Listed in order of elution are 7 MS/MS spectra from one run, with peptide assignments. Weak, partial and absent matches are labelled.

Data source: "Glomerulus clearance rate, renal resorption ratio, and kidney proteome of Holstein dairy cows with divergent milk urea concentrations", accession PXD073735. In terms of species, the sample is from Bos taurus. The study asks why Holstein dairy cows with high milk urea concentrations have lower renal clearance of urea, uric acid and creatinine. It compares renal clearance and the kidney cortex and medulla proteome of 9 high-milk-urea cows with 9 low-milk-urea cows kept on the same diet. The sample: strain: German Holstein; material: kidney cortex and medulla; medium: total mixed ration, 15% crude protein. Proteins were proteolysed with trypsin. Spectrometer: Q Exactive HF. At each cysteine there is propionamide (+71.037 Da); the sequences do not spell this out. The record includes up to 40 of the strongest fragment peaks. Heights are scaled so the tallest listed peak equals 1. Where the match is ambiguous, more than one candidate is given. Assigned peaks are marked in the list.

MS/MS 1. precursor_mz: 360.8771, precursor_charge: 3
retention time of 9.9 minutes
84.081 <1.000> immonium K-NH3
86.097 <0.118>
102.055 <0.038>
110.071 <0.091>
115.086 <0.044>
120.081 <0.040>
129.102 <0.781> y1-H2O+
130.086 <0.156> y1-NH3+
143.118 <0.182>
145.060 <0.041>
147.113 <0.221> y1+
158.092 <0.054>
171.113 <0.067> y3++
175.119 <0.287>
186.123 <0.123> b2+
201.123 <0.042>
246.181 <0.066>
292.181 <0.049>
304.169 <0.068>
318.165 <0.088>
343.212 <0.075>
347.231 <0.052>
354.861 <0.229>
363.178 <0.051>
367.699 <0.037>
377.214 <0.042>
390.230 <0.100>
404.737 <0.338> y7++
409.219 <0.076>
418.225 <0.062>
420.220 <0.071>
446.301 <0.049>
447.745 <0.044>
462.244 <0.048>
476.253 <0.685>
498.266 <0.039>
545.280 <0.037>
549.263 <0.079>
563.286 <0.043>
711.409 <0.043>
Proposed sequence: KGSQKNPPPK (65%) / TVAHQVPLSK as its M+1 isotope (5%) / other (30%)
The fragments do not clearly separate these candidates.

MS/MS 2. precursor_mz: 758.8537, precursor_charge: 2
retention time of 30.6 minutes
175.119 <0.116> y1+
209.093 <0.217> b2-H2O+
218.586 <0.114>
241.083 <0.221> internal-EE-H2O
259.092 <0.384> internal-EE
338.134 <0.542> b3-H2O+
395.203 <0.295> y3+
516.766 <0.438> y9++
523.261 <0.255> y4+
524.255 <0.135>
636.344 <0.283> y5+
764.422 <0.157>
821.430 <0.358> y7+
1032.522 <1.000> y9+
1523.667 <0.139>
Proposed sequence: EPEEPNGQIQGYR (99%)

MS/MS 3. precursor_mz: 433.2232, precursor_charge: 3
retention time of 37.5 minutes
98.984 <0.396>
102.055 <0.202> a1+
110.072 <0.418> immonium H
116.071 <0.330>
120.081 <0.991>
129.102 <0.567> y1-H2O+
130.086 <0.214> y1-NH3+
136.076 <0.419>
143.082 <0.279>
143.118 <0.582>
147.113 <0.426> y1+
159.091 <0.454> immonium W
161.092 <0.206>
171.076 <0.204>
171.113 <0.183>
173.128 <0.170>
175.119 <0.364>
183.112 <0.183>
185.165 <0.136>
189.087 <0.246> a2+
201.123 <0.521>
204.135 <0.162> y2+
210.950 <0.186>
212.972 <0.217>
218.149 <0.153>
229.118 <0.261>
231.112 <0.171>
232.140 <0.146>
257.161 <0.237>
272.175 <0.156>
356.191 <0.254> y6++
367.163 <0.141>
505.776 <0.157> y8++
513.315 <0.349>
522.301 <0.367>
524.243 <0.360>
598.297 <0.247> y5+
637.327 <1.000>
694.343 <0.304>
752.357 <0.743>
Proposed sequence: ESAWILHQEGK (99%)

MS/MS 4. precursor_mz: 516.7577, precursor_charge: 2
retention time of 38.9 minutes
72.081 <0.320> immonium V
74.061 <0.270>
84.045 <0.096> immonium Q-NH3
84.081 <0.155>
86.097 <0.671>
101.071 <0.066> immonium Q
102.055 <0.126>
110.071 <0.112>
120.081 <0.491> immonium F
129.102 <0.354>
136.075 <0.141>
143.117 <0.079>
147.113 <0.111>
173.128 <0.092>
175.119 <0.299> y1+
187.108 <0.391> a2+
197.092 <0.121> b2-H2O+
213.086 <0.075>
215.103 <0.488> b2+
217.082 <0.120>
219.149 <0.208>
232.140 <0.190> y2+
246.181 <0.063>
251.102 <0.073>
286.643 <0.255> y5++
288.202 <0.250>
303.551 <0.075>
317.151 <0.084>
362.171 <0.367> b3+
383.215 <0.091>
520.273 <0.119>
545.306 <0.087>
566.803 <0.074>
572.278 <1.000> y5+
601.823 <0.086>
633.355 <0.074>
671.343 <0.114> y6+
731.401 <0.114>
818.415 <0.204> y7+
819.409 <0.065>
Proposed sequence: DVFVPQDGR (99%)

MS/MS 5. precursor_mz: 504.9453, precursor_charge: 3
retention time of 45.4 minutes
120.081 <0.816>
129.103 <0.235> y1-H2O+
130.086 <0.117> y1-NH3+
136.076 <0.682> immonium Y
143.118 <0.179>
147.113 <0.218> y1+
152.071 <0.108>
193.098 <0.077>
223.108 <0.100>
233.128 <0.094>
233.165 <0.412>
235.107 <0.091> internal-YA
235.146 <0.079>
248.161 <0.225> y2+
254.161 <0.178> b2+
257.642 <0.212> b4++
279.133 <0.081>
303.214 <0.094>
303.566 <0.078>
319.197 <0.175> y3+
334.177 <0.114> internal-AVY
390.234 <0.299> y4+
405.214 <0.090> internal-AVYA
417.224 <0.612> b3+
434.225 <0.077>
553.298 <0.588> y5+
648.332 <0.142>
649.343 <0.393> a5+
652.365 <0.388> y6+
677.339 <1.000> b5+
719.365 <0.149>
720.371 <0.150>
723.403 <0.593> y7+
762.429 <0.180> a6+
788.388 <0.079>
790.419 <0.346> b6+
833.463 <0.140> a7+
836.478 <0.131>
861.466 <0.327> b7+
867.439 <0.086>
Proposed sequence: RPYPYLAVYAATK (99%)

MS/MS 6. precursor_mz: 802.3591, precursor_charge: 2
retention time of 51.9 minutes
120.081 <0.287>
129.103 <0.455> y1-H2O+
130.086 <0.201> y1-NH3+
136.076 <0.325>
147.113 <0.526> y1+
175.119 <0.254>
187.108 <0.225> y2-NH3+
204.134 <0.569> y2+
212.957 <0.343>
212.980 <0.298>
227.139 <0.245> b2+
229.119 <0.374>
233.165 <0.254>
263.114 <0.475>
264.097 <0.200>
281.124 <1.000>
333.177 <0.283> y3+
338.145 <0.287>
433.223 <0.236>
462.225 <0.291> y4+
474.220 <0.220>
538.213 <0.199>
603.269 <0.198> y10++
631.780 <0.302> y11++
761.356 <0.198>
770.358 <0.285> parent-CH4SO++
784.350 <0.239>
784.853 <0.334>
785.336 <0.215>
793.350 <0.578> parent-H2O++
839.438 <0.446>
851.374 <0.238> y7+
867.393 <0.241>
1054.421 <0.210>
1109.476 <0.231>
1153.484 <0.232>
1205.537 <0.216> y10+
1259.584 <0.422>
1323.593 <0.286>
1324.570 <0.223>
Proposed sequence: [Acetyl]-ALDGPEQM[Oxidation]ELEEGK (99%)

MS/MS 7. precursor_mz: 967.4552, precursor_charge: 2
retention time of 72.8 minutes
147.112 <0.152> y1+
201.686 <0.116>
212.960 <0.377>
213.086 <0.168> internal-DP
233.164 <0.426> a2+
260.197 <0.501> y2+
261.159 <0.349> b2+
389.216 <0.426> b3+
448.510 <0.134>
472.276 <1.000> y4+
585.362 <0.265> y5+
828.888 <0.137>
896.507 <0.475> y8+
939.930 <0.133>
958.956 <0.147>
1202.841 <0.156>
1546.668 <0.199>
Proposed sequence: FLQMCNDDPDVLPDLK (90%)